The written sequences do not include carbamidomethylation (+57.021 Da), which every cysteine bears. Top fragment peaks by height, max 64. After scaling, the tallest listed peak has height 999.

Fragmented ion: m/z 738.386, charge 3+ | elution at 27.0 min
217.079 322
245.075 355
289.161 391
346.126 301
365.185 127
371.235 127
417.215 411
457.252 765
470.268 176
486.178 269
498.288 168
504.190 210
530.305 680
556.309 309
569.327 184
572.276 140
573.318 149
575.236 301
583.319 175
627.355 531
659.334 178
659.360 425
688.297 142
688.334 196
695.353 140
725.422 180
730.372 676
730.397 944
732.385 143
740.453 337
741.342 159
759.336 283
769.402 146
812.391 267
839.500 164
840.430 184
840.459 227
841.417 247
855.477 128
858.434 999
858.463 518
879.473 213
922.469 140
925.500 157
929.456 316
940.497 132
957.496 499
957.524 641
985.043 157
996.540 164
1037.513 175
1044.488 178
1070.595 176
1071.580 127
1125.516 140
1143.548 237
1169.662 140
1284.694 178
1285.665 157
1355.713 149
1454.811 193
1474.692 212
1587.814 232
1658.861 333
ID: DETSAALAAVDVLVQAELQNR [secure, 99%]
Molecular formula: C93H157N27O35
Matched intensity: 50%
Backbone bonds with an ion: 15 of 20
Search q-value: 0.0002
Precursor neutral mass: 2212.136 Da
Order not fixed by the main ion series: D1-E2, S4-A5, L7-A8, A9-V10, N20-R21
Ions assigned: a2 = 217.079 | b2 = 245.075 | y2 = 289.161 | b3 = 346.126 | y3 = 417.215 | b5-H2O = 486.178 | b5 = 504.190 | y4 = 530.305 | b6 = 575.236 | y5 = 659.334 | y6 = 730.372 | precursor-H2O(3+) = 732.385 | b8-H2O = 741.342 | b9-H2O = 812.391 | y7-H2O = 840.430 | y7-NH3 = 841.417 | y16(2+) = 855.477 | y7 = 858.434 | y18-H2O(2+) = 925.500 | b10 = 929.456 | y8-NH3 = 940.497 | y8 = 957.524 | y19(2+) = 985.043 | b11 = 1044.488 | y9 = 1070.595 | b12 = 1143.548 | y10 = 1169.662 | y11 = 1284.694 | b14 = 1355.713 | y13 = 1454.811

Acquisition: The sample: organism: Mycobacterium bovis BCG; medium: Sauton medium; extract: SDS-PAGE gel band, in-gel trypsin digest. Protease used: trypsin. Analysis was carried out on TripleTOF 5600.